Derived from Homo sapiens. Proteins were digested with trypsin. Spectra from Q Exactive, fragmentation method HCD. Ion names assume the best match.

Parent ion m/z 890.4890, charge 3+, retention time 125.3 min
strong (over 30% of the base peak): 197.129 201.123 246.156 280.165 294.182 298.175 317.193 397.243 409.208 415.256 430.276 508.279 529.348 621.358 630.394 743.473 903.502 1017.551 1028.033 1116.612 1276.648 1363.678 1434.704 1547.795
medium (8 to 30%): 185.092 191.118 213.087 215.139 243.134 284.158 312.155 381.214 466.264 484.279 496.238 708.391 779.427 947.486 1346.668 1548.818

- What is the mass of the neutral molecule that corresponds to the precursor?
  2668.445 Da, where the mass equals 3 times (m/z − 1.00728).

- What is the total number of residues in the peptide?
  It has 25 residues.

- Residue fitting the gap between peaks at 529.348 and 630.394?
  A difference of 101.046 is observed; it matches threonine (T), residue mass 101.048.

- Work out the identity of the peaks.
  internal-SP at 185.092; b2-H2O at 197.129; internal-TV at 201.123; b2 at 215.139; y2 at 246.156; internal-PPV at 294.182; b3-H2O at 298.175; internal-PVD at 312.155; y3 at 317.193; internal-SPPV at 381.214; b4-H2O at 397.243; internal-PPVD at 409.208; b4 at 415.256; y4 at 430.276; internal-PPVDV at 508.279; y5 at 529.348; internal-PPVDVI at 621.358; y6 at 630.394; y7 at 743.473; y8 at 903.502; y9 at 1017.551; y19^2 at 1028.033; y10 at 1116.612; y11 at 1276.648; y12-NH3 at 1346.668; y12 at 1363.678; y13 at 1434.704; y14 at 1547.795

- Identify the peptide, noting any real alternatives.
  LTTVISPPVDVIASC[+57.0215]VNC[+57.0215]LTVLAAR (99%)

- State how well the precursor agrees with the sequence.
  The m/z calculates to 890.4837, so the error is +6.0 ppm.

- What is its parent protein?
  Nucleoporin NUP188 (NUP188, Q5SRE5), residues 600 to 624.

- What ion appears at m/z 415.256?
  Assignment for m/z 415.256: b4, i.e. the first 4 residues (LTTV), charge 1+.